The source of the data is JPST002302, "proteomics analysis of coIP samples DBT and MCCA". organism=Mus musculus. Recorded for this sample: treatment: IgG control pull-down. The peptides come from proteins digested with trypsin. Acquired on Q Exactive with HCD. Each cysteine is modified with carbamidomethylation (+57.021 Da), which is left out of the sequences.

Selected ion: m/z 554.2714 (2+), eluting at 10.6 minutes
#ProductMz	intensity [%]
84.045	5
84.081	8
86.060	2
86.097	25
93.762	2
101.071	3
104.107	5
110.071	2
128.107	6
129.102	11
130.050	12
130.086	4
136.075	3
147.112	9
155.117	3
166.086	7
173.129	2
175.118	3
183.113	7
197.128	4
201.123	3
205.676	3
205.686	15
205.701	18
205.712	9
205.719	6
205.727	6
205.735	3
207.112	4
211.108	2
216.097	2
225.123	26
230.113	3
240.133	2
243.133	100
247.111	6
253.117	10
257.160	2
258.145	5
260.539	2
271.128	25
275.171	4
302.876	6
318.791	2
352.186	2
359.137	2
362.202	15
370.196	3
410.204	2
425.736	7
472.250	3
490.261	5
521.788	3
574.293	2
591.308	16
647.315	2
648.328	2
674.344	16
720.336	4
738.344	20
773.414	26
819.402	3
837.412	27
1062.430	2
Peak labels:
147.112: y1 +K
275.171: y2 +Q
362.202: y3 +S
490.261: y4 +Q
591.308: y5 +T
738.344: y6 +M[Oxidation]
837.412: y7 +V
271.128: b2 +[Acetyl]-DI
370.196: b3 +V
129.102: y1-H2O
130.086: y1-NH3
257.160: y2-H2O
258.145: y2-NH3
472.250: y4-H2O
674.344: y6-CH4SO
720.336: y6-H2O
773.414: y7-CH4SO
819.402: y7-H2O
410.204: y7-H2O^2
253.117: b2-H2O
352.186: b3-H2O
130.050: a1
243.133: a2
216.097: internal QS
230.113: internal TQ
247.111: internal VM[Oxidation]
84.045: imm. Q-NH3
84.081: imm. K-NH3
86.097: imm. L/I
101.071: imm. Q
Peptide: [Acetyl]-DIVM[Oxidation]TQSQK
Probability correct: 0.99
Mods: acetylation on the N-terminus and oxidation on M4
Molecular formula: C45H78N12O18S
Calculated mass: 1106.5278 Da
Mass error: +0.4 ppm
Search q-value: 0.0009
Neutral mass: 1106.528 Da
Stretches of unproven order: D1-I2